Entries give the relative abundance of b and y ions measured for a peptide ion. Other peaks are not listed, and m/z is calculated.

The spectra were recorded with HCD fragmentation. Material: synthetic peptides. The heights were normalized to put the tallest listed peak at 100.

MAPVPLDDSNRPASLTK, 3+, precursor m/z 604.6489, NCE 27
1413.733 <1> y(13)
1316.680 <1> y(12)
1203.596 <1> y(11)
1088.569 <1> y(10)
973.543 <1> y(9)
840.949 <2> y(16)++
805.431 <19> y(15)++
756.904 <4> y(14)++
707.370 <100> y(13)++
658.844 <2> y(12)++
616.366 <1> y(6)
602.302 <2> y(11)++
544.788 <1> y(10)++
487.275 <1> y(9)++
448.277 <1> y(4)
399.206 <1> b(4)
361.245 <1> y(3)
300.138 <2> b(3)
248.160 <1> y(2)
203.085 <5> b(2)
147.113 <1> y(1)

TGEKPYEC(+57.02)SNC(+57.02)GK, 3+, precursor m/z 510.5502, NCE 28
1114.429 <19> y(9)
805.373 <24> b(7)
725.271 <45> y(6)
714.798 <100> y(12)++
686.287 <26> y(11)++
676.330 <10> b(6)
621.766 <22> y(10)++
565.240 <48> y(5)
557.718 <14> y(9)++
478.208 <19> y(4)
416.214 <7> b(4)
403.190 <11> b(7)++
364.165 <10> y(3)
363.139 <11> y(6)++
288.119 <5> b(3)
159.076 <30> b(2)
147.113 <9> y(1)

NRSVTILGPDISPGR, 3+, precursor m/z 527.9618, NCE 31
1053.569 <6> b(10)
911.495 <14> y(9)
841.489 <55> b(8)
798.410 <76> y(8)
784.468 <52> b(7)
741.389 <63> y(7)
704.383 <5> b(14)++
671.383 <100> b(6)
644.336 <38> y(6)
627.346 <23> b(12)++
558.299 <41> b(5)
529.309 <58> y(5)
527.288 <95> b(10)++
457.252 <7> b(4)
456.251 <6> y(9)++
416.225 <63> y(4)
399.709 <26> y(8)++
371.198 <81> y(7)++
336.195 <2> b(6)++
329.193 <30> y(3)
279.653 <3> b(5)++
175.119 <26> y(1)

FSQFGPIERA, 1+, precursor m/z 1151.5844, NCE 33
1062.537 <45> b(9)
789.425 <21> y(7)
642.357 <34> y(6)
585.336 <23> y(5)
567.256 <15> b(5)
363.166 <33> b(3)
246.156 <100> y(2)
235.108 <8> b(2)

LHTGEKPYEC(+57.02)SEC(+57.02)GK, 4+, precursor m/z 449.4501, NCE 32
740.270 <5> y(6)
666.357 <10> b(6)
608.277 <5> b(10)++
580.240 <41> y(5)
538.262 <19> b(5)
528.261 <23> b(9)++
493.208 <30> y(4)
463.740 <23> b(8)++
370.639 <3> y(6)++
364.165 <87> y(3)
352.198 <16> b(3)
251.150 <100> b(2)
204.134 <42> y(2)
182.586 <4> y(3)++
147.113 <20> y(1)

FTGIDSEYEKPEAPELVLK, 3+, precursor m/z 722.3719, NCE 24
1252.715 <1> y(11)
1170.531 <1> b(10)
1123.672 <1> y(10)
1042.436 <1> b(9)
1009.520 <20> y(18)++
995.577 <11> y(9)
958.996 <100> y(17)++
930.485 <10> y(16)++
898.524 <1> y(8)
873.943 <44> y(15)++
816.430 <15> y(14)++
772.914 <4> y(13)++
769.482 <1> y(7)
750.330 <1> b(7)
708.393 <7> y(12)++
698.445 <3> y(6)
626.861 <2> y(11)++
562.340 <4> y(10)++
534.256 <3> b(5)
498.292 <6> y(9)++
472.349 <1> y(4)
419.229 <6> b(4)
359.265 <1> y(3)
349.726 <1> y(6)++
306.145 <7> b(3)
260.197 <4> y(2)
249.123 <38> b(2)
147.113 <3> y(1)